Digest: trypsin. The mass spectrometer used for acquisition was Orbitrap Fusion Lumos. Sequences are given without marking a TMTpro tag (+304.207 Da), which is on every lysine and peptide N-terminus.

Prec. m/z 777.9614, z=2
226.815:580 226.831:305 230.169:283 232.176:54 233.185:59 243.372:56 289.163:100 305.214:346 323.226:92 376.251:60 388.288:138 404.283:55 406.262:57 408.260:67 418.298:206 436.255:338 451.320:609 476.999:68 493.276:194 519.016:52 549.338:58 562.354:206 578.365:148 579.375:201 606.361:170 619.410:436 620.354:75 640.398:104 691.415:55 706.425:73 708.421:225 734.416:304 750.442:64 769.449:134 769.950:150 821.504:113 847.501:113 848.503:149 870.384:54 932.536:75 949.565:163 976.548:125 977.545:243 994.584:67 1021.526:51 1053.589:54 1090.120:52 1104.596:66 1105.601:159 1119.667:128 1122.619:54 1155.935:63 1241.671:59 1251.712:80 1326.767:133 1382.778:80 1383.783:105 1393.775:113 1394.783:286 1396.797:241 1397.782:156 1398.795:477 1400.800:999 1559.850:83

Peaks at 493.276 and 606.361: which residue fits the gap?
Observed 113.085, residue mass 113.084, matched to leucine or isoleucine (L/I).

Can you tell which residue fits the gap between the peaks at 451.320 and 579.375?
Peak-to-peak difference 128.055; matches glutamine (Q), residue mass 128.059.

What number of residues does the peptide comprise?
A total of 8 residues.

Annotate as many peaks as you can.
305.214 (tag ion) | 408.260 (a1+) | 436.255 (b1+) | 451.320 (y1+) | 493.276 (b2+) | 562.354 (y2-NH3+) | 578.365 (a3+) | 579.375 (y2+) | 606.361 (b3+) | 706.425 (a4+) | 708.421 (y3+) | 734.416 (b4+) | 769.449 (p-NH3++) | 769.950 (p-NH3++ isotope) | 821.504 (y4+) | 847.501 (b5+) | 932.536 (y5-NH3+) | 949.565 (y5+) | 976.548 (b6+) | 1104.596 (b7+) | 1119.667 (y7+)

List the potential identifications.
MGIQLEQK (confidence 99%)